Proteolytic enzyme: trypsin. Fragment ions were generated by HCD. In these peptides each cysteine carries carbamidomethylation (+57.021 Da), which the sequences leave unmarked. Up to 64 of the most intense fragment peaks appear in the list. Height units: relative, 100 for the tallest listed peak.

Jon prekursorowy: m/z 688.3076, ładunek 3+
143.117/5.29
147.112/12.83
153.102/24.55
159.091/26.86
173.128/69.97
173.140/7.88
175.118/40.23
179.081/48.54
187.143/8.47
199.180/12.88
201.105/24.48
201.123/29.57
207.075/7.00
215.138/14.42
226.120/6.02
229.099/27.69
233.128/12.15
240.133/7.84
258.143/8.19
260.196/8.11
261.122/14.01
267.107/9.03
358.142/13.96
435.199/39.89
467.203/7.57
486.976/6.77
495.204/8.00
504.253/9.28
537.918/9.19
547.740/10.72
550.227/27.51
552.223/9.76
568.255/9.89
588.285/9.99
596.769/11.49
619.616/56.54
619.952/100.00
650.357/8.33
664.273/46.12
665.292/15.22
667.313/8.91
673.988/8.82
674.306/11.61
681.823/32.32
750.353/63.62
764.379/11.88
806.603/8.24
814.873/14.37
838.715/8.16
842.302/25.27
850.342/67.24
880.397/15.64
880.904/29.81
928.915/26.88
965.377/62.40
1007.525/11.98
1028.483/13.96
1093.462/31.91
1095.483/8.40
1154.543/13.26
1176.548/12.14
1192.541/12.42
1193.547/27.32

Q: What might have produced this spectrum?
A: [+43.0058]-YPMEHGIVKDWNDMER (0.99)

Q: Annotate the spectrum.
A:
619.952 → y15+++ M+1
850.342 → y6
750.353 → y12++
965.377 → y7
619.616 → y15+++
179.081 → a1
664.273 → y5
175.118 → y1
435.199 → y3
681.823 → y11++
1093.462 → y8
880.904 → b14++ M+1
229.099 → internal PM
550.227 → y4
928.915 → y15++
159.091 → immonium W
201.105 → internal PM-CO
880.397 → b14++
814.873 → b13++
358.142 → internal PME
1192.541 → y9
596.769 → y9++
552.223 → internal PMEHG
267.107 → y4-NH3++
207.075 → b1